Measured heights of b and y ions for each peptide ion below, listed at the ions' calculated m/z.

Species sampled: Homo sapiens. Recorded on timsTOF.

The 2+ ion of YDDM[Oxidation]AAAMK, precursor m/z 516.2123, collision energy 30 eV
279.098,6 [b2] 349.190,11 [y3] 394.124,21 [b3] 420.228,26 [y4]
491.265,21 [y5] 541.160,21 [b4] 612.197,17 [b5] 638.300,21 [y6]
753.327,45 [y7] 754.271,20 [b7] 868.354,100 [y8]

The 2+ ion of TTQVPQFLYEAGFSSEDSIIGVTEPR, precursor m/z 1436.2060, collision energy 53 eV
272.172,72 [y2] 430.230,49 [b4] 655.341,56 [b6] 658.352,100 [y6]
771.436,37 [y7] 915.493,62 [b8] 1207.599,45 [b10]

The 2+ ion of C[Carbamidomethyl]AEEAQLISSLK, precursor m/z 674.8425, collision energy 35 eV
232.075,66 [b2] 260.197,26 [y2] 347.229,39 [y3] 361.118,20 [b3]
434.261,100 [y4] 490.160,38 [b4] 547.345,30 [y5] 561.197,28 [b5]
660.429,46 [y6] 689.256,44 [b6] 788.488,45 [y7] 802.340,15 [b7]
859.525,71 [y8] 915.424,18 [b8] 988.567,25 [y9] 1002.456,37 [b9]
1117.610,41 [y10] 1188.647,13 [y11]

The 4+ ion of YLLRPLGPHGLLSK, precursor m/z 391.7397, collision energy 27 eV
347.229,40 [y3] 460.313,71 [y4] 461.279,75 [y9²⁺] 517.334,42 [y5]
546.340,100 [b4] 609.361,73 [b11²⁺] 644.398,45 [y12²⁺] 654.393,72 [y6]
751.446,51 [y7] 808.468,81 [y8] 813.498,77 [b7] 921.552,56 [y9]

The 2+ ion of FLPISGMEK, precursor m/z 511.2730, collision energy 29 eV
276.155,11 [y2] 358.213,11 [b3] 407.196,12 [y3] 464.217,14 [y4]
551.249,62 [y5] 615.350,13 [b6] 664.333,27 [y6] 746.391,4 [b7]
761.386,100 [y7] 874.470,14 [y8]

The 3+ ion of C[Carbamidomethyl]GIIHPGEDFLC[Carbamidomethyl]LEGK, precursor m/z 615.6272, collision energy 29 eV
291.147,27 [b5²⁺] 333.177,15 [y3] 360.191,30 [y6²⁺] 368.184,30 [b7²⁺]
446.261,21 [y4] 490.219,45 [b9²⁺] 563.753,40 [b10²⁺] 581.286,25 [b5]
606.292,46 [y5] 620.295,32 [b11²⁺] 632.798,100 [y11²⁺] 701.327,29 [y12²⁺]
719.376,40 [y6] 756.852,23 [b13²⁺] 757.869,24 [y13²⁺] 814.411,39 [y14²⁺]
842.922,46 [y15²⁺] 864.403,21 [b8] 866.444,42 [y7] 979.430,38 [b9]
981.471,27 [y8] 1126.499,14 [b10] 1167.535,12 [y10] 1239.583,23 [b11]
1264.588,22 [y11]

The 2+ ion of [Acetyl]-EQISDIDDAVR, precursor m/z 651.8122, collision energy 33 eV
300.119,66 [b2] 413.203,57 [b3] 460.251,68 [y4] 500.235,35 [b4]
575.278,27 [y5] 615.262,44 [b5] 688.362,91 [y6] 803.389,42 [y7]
890.421,100 [y8] 1003.505,41 [y9]

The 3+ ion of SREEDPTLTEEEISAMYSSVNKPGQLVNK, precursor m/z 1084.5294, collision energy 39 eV
617.253,67 [b5] 755.441,67 [y7] 883.536,65 [y8] 928.437,55 [b8]
1553.238,100 [b28²⁺]